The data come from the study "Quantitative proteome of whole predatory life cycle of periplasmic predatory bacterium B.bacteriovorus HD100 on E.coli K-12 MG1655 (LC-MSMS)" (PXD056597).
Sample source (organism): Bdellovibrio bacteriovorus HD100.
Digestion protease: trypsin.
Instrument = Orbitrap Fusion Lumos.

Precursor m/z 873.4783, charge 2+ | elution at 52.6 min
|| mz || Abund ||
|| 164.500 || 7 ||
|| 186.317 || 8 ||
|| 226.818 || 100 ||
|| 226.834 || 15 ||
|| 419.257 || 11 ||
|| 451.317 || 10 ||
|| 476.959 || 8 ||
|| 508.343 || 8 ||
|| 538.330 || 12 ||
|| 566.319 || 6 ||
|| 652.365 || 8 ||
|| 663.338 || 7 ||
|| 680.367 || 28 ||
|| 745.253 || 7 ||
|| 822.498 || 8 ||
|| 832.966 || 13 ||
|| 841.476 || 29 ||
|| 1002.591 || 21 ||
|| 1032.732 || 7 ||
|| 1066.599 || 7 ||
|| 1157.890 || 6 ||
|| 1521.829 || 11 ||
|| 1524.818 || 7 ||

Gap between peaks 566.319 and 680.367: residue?
The residue mass of asparagine (N) is 114.043, which matches the gap of 114.048.

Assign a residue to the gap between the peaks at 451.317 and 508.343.
It works out to 57.026, which fits glycine (G) (residue mass 57.021).

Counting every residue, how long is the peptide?
Residues: 11.

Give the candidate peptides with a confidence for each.
(tmtpro)-NFNPM(ox)AATAGK(tmtpro) [very high, 99%]

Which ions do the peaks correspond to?
451.317: y1 | 508.343: y2 | 822.498: y6 | 1066.599: y8 | 419.257: b1 | 566.319: b2 | 680.367: b3 | 1002.591: y8-64 | 663.338: b3-17 | 538.330: a2 | 652.365: a3 | 841.476: prec-64^2

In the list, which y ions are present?
y1, y2, y6 and y8.

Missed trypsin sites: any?
Missed sites: 0.

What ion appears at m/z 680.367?
Assignment for m/z 680.367: b3, i.e. the first 3 residues (NFN), charge 1+.